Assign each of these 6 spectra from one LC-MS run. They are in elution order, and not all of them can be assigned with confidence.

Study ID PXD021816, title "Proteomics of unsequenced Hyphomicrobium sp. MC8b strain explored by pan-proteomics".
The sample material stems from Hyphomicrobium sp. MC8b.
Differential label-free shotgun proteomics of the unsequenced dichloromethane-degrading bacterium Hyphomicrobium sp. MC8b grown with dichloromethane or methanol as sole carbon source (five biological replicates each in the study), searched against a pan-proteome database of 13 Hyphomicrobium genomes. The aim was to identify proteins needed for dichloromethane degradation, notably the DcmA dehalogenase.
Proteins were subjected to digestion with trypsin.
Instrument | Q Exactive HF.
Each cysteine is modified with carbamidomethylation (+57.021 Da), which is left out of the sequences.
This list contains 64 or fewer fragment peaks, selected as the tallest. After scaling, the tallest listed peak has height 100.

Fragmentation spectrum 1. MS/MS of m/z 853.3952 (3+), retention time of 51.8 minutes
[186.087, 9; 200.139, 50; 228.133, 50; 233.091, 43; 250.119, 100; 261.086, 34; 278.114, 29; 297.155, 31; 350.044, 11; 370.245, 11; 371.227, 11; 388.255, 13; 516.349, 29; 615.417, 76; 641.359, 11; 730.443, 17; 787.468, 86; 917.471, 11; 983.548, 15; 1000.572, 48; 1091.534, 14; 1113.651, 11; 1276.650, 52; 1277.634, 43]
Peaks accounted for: 388.255: y3 | 516.349: y4 | 615.417: y5 | 730.443: y6 | 787.468: y7 | 1000.572: y9 | 1113.651: y10 | 278.114: b2 | 370.245: y3-H2O | 371.227: y3-NH3 | 983.548: y9-NH3 | 261.086: b2-NH3 | 250.119: a2 | 200.139: internal IN-CO | 228.133: internal IN
Peptide: NYDSNNYSEDDQINVGN[Deamidated]VKQLK (very likely, 90%)
Modifications: deamidation on N17
Elemental formula: C107H164N30O43
Theoretical neutral mass: 2557.1569 Da
Bonds covered: 8 of 21

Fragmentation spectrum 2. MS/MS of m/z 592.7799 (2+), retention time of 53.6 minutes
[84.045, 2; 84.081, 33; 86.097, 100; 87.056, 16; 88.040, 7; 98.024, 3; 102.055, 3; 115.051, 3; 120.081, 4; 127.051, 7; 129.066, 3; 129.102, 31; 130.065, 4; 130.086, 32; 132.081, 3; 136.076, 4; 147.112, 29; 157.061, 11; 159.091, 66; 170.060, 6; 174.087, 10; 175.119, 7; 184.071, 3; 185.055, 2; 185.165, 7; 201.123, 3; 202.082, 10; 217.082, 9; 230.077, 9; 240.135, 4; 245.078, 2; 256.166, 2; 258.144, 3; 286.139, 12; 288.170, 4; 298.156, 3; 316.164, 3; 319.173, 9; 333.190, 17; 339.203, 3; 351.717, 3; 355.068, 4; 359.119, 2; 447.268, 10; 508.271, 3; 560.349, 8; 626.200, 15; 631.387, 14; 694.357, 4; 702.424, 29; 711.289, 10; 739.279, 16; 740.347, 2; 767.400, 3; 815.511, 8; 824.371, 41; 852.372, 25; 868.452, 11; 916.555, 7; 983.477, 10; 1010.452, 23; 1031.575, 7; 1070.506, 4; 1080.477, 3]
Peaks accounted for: 147.112: y1 | 333.190: y2 | 767.400: y6 | 868.452: y7 | 983.477: y8 | 1070.506: y9 | 202.082: b2 | 626.200: b6 | 739.279: b7 | 852.372: b8 | 129.102: y1-H2O | 130.086: y1-NH3 | 316.164: y2-NH3 | 184.071: b2-H2O | 185.055: b2-NH3 | 87.056: a1 | 174.087: a2 | 711.289: a7 | 824.371: a8 | 217.082: internal DT | 84.081: immonium K-NH3 | 86.097: immonium L/I | 88.040: immonium D | 159.091: immonium W
Peptide: NSDTGELLWK plus a sodium ion in place of a proton (+21.982 Da), site not determined (very likely, 90%)

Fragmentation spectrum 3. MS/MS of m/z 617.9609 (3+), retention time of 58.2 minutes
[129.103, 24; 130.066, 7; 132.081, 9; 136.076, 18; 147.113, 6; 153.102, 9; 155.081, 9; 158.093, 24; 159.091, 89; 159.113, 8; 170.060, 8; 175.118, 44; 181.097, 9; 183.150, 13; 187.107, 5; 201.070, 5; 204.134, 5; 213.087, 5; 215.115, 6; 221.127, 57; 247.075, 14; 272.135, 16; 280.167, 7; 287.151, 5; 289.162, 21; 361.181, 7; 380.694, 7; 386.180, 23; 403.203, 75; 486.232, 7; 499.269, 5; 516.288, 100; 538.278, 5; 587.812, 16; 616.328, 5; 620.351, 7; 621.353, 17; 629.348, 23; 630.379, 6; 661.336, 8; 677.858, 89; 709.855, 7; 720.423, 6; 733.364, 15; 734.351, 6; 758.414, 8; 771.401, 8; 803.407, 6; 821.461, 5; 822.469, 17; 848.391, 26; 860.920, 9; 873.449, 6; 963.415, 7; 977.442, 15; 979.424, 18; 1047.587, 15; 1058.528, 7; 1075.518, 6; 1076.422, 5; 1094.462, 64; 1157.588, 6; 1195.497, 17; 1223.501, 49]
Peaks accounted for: none
Peptide: not identified

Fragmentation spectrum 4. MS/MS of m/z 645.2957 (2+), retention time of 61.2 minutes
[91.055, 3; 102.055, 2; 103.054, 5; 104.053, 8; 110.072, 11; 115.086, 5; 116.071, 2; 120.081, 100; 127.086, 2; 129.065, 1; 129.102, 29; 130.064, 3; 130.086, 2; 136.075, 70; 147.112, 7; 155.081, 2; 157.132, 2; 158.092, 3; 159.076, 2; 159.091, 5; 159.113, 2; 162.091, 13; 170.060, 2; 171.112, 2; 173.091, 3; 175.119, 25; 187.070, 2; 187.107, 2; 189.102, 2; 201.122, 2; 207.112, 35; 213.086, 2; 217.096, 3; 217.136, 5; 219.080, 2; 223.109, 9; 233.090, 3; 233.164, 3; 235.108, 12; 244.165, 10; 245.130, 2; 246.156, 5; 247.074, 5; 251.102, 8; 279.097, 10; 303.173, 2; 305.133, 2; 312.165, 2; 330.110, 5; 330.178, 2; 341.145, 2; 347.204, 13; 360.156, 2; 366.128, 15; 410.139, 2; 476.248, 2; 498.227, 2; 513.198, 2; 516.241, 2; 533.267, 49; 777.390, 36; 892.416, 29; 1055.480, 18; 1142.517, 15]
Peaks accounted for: 175.119: y1 | 246.156: y2 | 777.390: y7 | 892.416: y8 | 1055.480: y9 | 1142.517: y10 | 235.108: b2 | 513.198: b4 | 158.092: y1-NH3 | 217.096: b2-H2O | 207.112: a2 | 171.112: internal LG | 223.109: internal SY-CO | 233.090: internal SY-H2O | 251.102: internal SY | 279.097: internal YD | 366.128: internal SYD | 104.053: immonium M | 120.081: immonium F | 136.075: immonium Y
Peptide: FSYDM[Oxidation]LGE[Methyl]AAR (very likely, 85%)
Modifications: oxidation on M5 and methylation on E8
Elemental formula: C56H84N14O19S
Theoretical neutral mass: 1288.5758 Da
Bonds covered: 6 of 10

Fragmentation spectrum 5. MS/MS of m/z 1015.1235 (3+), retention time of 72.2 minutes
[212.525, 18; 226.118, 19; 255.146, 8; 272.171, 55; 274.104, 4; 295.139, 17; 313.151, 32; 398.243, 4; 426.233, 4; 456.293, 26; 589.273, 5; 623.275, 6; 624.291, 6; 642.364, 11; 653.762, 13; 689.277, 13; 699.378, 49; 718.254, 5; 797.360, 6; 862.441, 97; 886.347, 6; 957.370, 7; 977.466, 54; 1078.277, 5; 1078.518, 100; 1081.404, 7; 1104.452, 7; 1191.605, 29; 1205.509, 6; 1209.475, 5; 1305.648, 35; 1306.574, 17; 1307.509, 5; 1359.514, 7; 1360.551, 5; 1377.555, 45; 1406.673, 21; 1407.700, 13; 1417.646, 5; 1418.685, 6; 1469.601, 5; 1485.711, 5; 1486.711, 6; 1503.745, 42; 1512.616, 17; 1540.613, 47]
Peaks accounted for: 272.171: y2 | 642.364: y6 | 699.378: y7 | 862.441: y8 | 977.466: y9 | 1078.518: y10 | 1191.605: y11 | 1305.648: y12 | 1406.673: y13 | 1503.745: y14 | 797.360: b7 | 957.370: b8 | 1104.452: b9 | 1205.509: b10 | 1377.555: b12 | 689.277: b12^2+ | 1540.613: b13 | 255.146: y2-NH3 | 1485.711: y14-H2O | 1486.711: y14-NH3 | 1360.551: b12-NH3 | 1512.616: a13 | 226.118: internal PQ | 274.104: internal TGD | 295.139: internal PTN-H2O | 313.151: internal PTN | 426.233: internal PTNL
Peptide: APQFTDHCFTGDYPTNLTDYGGE[Methyl]AVPR (toss-up, 40%)

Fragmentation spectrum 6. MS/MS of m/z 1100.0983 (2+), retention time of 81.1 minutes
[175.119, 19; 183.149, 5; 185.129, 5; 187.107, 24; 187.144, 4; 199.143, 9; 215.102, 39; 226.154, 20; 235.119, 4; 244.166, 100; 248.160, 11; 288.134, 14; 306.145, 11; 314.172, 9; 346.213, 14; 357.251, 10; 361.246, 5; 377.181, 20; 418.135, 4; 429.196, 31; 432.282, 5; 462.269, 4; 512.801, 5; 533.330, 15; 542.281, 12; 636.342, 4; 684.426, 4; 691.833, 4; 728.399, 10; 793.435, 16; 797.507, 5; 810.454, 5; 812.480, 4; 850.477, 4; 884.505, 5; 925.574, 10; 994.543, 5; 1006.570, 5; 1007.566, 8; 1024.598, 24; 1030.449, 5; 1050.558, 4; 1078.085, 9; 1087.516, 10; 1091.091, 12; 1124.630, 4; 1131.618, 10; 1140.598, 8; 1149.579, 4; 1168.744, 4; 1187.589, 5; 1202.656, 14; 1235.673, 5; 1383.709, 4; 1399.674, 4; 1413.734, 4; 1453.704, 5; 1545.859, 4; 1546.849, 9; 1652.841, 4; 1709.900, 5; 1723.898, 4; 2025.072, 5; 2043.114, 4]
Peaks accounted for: 248.160: y2 | 361.246: y3 | 432.282: y4 | 533.330: y5 | 1131.618: y11 | 1202.656: y12 | 1545.859: y15 | 306.145: b3 | 377.181: b4 | 691.833: b13^2+ | 1453.704: b14 | 288.134: b3-H2O
Peptide: ASFALYNTKAEADALVTALTK isolated at M+1 (very likely, 90%); else VVFIATANMLDTIPGPLRDR (long shot, 5%)
Modifications: none
Elemental formula: C99H160N24O32
Theoretical neutral mass: 2197.1630 Da
Bonds covered: 11 of 20